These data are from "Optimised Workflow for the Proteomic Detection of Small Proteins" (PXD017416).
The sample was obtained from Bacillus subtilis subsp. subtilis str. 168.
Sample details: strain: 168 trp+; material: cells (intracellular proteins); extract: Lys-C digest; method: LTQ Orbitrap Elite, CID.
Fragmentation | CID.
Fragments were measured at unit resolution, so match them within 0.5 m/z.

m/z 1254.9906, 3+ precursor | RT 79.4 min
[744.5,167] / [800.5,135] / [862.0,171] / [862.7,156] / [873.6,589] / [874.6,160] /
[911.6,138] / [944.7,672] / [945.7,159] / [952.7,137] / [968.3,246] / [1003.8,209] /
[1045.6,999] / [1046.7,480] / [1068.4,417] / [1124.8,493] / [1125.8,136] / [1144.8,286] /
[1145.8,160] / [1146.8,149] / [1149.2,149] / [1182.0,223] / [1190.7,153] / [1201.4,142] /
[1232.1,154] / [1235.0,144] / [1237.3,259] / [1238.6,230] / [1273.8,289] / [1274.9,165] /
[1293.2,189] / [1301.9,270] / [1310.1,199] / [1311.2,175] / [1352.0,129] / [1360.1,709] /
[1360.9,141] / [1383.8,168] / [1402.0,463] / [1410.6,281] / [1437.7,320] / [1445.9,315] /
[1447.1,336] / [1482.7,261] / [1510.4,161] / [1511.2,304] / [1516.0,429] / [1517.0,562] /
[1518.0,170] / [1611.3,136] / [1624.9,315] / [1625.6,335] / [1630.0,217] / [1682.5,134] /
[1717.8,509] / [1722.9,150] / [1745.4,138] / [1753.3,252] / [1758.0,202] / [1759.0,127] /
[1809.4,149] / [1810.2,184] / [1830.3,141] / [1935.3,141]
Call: LN[Deamidated]GGAMRVPTPNVSLVDLVAELNQEVTAEEVNAALK (confidence 30%); else LNGGAMRVPTPN[Deamidated]VSLVDLVAELNQEVTAEEVNAALK (confidence 5%)
Positional isomers that this scan does not fully resolve.
Precursor neutral mass: 3761.950 Da
What each peak is, assuming the first:
ion	m/z
y7	744.5
b8	800.5
y8	873.6
y8 isotope	874.6
y9	944.7
y9 isotope	945.7
b19(2+)	968.3
b20(2+)	1003.8
y10	1045.6
y10 isotope	1046.7
b21(2+)	1068.4
b22(2+)	1124.8
y11	1144.8
y11 isotope	1145.8
b23(2+)	1182.0
y12	1273.8
y12 isotope	1274.9
b26(2+)	1360.1
y13	1402.0
b27(2+)	1410.6
b28(2+)	1445.9
y28(2+)	1482.7
b29(2+)	1510.4
y14	1516.0
b17	1722.9
y16	1758.0
y16 isotope	1759.0
b35(2+)	1809.4
b19	1935.3